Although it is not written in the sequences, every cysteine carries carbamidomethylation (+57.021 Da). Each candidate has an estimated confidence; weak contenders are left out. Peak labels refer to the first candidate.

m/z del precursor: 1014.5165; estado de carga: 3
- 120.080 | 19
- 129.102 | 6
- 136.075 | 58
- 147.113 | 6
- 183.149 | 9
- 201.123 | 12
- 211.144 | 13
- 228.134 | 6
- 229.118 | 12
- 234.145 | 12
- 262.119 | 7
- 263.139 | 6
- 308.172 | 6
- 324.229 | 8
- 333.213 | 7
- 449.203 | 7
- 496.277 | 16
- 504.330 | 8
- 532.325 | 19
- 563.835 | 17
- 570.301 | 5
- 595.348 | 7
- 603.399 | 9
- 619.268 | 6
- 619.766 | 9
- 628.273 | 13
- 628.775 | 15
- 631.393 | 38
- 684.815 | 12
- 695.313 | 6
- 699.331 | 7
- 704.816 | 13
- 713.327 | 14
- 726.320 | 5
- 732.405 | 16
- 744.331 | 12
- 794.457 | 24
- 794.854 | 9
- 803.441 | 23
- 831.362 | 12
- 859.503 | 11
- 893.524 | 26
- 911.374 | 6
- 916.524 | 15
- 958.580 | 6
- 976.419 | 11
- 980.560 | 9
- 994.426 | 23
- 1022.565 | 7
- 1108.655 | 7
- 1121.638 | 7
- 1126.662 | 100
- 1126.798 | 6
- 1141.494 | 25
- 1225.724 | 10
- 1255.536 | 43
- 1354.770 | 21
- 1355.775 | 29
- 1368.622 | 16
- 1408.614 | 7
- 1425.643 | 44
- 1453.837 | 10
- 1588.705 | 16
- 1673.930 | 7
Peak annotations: 147.113 [y_1 +K] | 234.145 [y_2 +S] | 1354.770 [y_12] | 1453.837 [y_13 +V] | 1673.930 [y_15 +GY] | 744.331 [b_7] | 831.362 [b_8 +S] | 994.426 [b_9 +Y] | 1141.494 [b_10 +F] | 1255.536 [b_11 +N] | 628.273 [b_11^2+] | 1368.622 [b_12 +L] | 684.815 [b_12^2+] | 1425.643 [b_13 +G] | 713.327 [b_13^2+] | 1588.705 [b_14 +Y] | 794.854 [b_14^2+] | 129.102 [y_1-18] | 726.320 [b_7-18] | 976.419 [b_9-18] | 619.268 [b_11-18^2+] | 1408.614 [b_13-17] | 704.816 [b_13-17^2+] | 183.149 [int PL-28] | 201.123 [int TV] | 211.144 [int PL] | 228.134 [int NL] | 262.119 [int FN] | 263.139 [int YV] | 308.172 [int AHV] | 324.229 [int PLL] | 532.325 [int PLLAH] | 631.393 [int PLLAHV] | 120.080 [imm F] | 136.075 [imm Y] | 619.766 [b_11-18^2+ 13C] | 628.775 [b_11^2+ 13C] | 1355.775 [y_12 13C]
Sequence: SGTVFHDSYFNLGYVDVPLLAHVYISK (90%)
Modified residues: none
Theoretical neutral mass: 3040.5335 Da
Share of listed intensity explained: 62%
Backbone bonds with an ion: 11 of 26
Taxon: Prevotella intermedia
Precursor neutral mass: 3040.528 Da
Residues the ladder does not order: S1-D7, D16-I25

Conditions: Origin (species): Prevotella intermedia ATCC 25611 = DSM 20706. The sample: strain: ATCC 25611. The digestion used trypsin. Run on Orbitrap Fusion Lumos.